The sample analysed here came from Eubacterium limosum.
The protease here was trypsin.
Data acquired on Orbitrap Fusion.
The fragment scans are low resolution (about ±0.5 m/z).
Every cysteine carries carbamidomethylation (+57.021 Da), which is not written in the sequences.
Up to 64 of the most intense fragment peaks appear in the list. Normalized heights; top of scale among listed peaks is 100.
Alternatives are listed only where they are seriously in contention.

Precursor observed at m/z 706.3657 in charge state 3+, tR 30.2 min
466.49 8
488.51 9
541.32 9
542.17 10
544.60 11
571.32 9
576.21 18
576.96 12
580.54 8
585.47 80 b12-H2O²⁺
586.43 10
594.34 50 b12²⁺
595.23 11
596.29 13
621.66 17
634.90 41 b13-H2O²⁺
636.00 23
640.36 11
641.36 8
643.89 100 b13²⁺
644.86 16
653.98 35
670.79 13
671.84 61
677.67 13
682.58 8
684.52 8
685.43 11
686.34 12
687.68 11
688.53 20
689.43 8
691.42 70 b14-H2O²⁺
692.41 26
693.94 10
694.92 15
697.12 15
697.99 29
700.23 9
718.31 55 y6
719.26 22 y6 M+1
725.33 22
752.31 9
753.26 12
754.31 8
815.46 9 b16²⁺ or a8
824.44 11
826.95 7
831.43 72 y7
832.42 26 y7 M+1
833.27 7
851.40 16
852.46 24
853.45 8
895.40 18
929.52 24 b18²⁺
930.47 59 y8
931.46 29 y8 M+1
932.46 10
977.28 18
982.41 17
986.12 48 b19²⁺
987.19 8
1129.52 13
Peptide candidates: {"TVHGAETFASSVVIN(+0.98)DEVIK": "85%", "none of these": "15%"}
Modifications: deamidation on N15
Chemical formula: C93H149N23O33
Calculated monoisotopic mass: 2116.0688 Da
Error: +3.0 ppm
Share of listed intensity explained: 49%
Bond coverage: 5 of 19
Taxon: Eubacterium limosum
Order not fixed by the main ion series: T1-V12, N15-V18